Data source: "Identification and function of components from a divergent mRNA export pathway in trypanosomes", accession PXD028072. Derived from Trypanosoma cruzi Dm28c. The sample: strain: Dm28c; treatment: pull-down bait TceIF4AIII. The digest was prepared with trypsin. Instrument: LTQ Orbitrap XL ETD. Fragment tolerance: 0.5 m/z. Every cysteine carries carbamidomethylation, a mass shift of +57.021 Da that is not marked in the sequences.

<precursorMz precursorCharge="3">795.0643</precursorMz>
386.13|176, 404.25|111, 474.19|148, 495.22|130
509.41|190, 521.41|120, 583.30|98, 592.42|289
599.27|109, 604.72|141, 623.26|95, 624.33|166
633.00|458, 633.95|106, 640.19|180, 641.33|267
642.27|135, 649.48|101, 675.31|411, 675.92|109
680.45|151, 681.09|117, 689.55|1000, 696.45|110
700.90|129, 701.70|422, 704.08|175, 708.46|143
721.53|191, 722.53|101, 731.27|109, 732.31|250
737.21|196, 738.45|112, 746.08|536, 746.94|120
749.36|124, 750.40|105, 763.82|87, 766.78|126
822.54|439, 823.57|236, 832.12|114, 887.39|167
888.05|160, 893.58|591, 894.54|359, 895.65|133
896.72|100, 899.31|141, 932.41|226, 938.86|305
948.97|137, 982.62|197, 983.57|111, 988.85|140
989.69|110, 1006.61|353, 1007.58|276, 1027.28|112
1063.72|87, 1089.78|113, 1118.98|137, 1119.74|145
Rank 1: VSGIHDEDEPQGIIATEANFLK
Posterior probability: 0.99
PTMs: none
Formula: C104H163N27O37
Calculated mass: 2382.1703 Da
Matched intensity: 42%
Bond coverage: 8 of 21
Organism: Trypanosoma cruzi
Neutral mass: 2382.171 Da
Order not shown by the fragments: V1-E9, P10-G12, N19-K22
Peak labels: {"y4": 521.41, "y5": 592.42, "b12 2+": 633.00, "b13 2+": 689.55, "y13 2+": 701.70, "y6": 721.53, "y6 13C": 722.53, "b14 2+": 746.08, "y7": 822.54, "b16 2+": 832.12, "y8": 893.58, "y8 13C": 894.54, "y9": 1006.61, "y9 13C": 1007.58, "y10": 1119.74}